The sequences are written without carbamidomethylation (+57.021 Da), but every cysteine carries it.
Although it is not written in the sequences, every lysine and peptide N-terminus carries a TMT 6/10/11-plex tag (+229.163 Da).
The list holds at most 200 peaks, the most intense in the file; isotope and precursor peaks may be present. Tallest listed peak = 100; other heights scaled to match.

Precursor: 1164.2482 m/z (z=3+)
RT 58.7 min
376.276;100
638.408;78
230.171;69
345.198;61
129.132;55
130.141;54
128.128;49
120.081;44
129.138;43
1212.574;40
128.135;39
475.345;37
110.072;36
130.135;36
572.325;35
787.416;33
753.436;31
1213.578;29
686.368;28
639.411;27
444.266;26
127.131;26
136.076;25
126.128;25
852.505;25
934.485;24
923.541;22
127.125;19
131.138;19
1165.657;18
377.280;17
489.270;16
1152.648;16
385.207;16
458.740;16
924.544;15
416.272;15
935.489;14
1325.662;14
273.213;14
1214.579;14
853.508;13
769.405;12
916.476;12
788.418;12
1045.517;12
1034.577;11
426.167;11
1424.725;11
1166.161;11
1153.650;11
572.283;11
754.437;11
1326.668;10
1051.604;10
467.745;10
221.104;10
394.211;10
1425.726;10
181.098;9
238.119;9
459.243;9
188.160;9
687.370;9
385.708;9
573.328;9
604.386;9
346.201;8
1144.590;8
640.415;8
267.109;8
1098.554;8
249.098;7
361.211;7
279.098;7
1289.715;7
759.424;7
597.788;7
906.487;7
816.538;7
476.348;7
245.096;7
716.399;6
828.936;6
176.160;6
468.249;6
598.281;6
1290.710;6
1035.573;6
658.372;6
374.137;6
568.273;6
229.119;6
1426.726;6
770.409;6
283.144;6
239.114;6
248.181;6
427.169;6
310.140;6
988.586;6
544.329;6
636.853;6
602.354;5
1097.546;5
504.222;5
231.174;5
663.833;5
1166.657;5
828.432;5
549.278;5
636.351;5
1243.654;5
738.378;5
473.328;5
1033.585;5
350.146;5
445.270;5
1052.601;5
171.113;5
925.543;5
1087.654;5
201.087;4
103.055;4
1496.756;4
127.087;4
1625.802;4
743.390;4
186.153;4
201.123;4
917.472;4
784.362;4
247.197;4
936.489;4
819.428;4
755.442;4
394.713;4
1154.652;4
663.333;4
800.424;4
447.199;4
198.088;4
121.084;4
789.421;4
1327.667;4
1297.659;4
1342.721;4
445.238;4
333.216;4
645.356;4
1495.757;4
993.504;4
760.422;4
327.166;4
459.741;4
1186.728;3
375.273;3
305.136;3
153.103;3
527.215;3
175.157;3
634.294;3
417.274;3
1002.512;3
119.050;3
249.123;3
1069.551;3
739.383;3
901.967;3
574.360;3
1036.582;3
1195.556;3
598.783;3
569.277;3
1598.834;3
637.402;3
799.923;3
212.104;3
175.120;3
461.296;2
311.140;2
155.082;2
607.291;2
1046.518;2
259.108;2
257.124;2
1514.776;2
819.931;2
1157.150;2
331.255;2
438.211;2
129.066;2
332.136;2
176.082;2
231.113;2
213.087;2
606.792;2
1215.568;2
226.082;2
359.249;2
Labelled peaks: 376.28 is y1 | 475.35 is y2 | 638.41 is y3 | 753.44 is y4 | 852.51 is y5 | 923.54 is y6 | 1051.60 is y7 | 1152.65 is y8 | 1289.72 is y9 | 645.36 is y9^2 | 345.20 is b1 | 444.27 is b2 | 572.33 is b3 | 686.37 is b4 | 787.42 is b5 | 934.49 is b6 | 1097.55 is b7 | 1212.57 is b8 | 1325.66 is b9 | 1424.73 is b10 | 1495.76 is b11 | 359.25 is y1-NH3 | 1033.59 is y7-H2O | 1034.58 is y7-NH3 | 636.35 is y9-H2O^2 | 1598.83 is y12-CH4SO | 769.41 is b5-H2O | 916.48 is b6-H2O | 1195.56 is b8-NH3 | 416.27 is a2 | 544.33 is a3 | 658.37 is a4 | 759.42 is a5 | 906.49 is a6 | 1069.55 is a7 | 1297.66 is a9 | 127.09 is internal-GP-CO | 155.08 is internal-GP | 171.11 is internal-VA | 201.09 is internal-AE | 201.12 is internal-DI-CO | 221.10 is internal-HT-H2O | 229.12 is internal-DI | 231.11 is internal-TF-H2O | 239.11 is internal-HT | 245.10 is internal-PM(ox) | 249.10 is internal-EH-H2O | 249.12 is internal-TF | 267.11 is internal-EH | 279.10 is internal-YD | 283.14 is internal-FY-CO | 311.14 is internal-FY | 374.14 is internal-PM(ox)E | 426.17 is internal-FYD | 438.21 is internal-HTQA | 527.22 is internal-TFYD | 110.07 is imm. H | 120.08 is imm. F | 136.08 is imm. Y | 230.17 is cleaved tag | 126.13 is reporter | 127.13 is reporter | 127.13 is reporter | 128.13 is reporter | 128.14 is reporter | 129.13 is reporter | 129.14 is reporter | 130.14 is reporter | 130.14 is reporter | 131.14 is reporter | 121.08 is imm. F 13C | 231.17 is cleaved tag 13C | 346.20 is b1 13C | 377.28 is y1 13C | 417.27 is a2 13C | 427.17 is internal-FYD 13C | 445.27 is b2 13C | 476.35 is y2 13C | 573.33 is b3 13C | 636.85 is y9-H2O^2 13C | 639.41 is y3 13C | 640.42 is y3 13C2 | 687.37 is b4 13C | 754.44 is y4 13C | 755.44 is y4 13C2 | 760.42 is a5 13C | 770.41 is b5-H2O 13C | 788.42 is b5 13C | 789.42 is b5 13C2 | 853.51 is y5 13C | 917.47 is b6-H2O 13C | 924.54 is y6 13C | 925.54 is y6 13C2 | 935.49 is b6 13C | 936.49 is b6 13C2 | 1035.57 is y7-NH3 13C | 1036.58 is y7-NH3 13C2 | 1052.60 is y7 13C | 1153.65 is y8 13C | 1154.65 is y8 13C2 | 1213.58 is b8 13C | 1214.58 is b8 13C2 | 1290.71 is y9 13C | 1326.67 is b9 13C | 1327.67 is b9 13C2 | 1425.73 is b10 13C | 1426.73 is b10 13C2 | 1496.76 is b11 13C
Rank 1: DVQNTFYDIVAEFGPM(ox)EHTQAVDYVK
Confidence in the match: 0.99
Mods: oxidation on M16; Formula: C152[13C]8H238N34[15N]2O49S; Theoretical neutral mass: 3489.7168 Da; Cleavages seen: 20 of 25; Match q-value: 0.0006; From protein: NADPH--cytochrome P450 reductase (Por, P37040); Residues: 639-664; Observed mass: 3489.723 Da; Order not fixed by the main ion series: E12-E17

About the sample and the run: The sample was prepared from Mus musculus. Conditions of this sample: strain: C57BL/6 background; material: tibialis anterior muscle; health: mixed: healthy and Duchenne muscular dystrophy models; multiplexed genotypes: wild type, mdx, mdx52 (3 mice each); fraction: IEF fraction 22. The enzyme used for digestion was trypsin. Instrument: Q Exactive, HCD.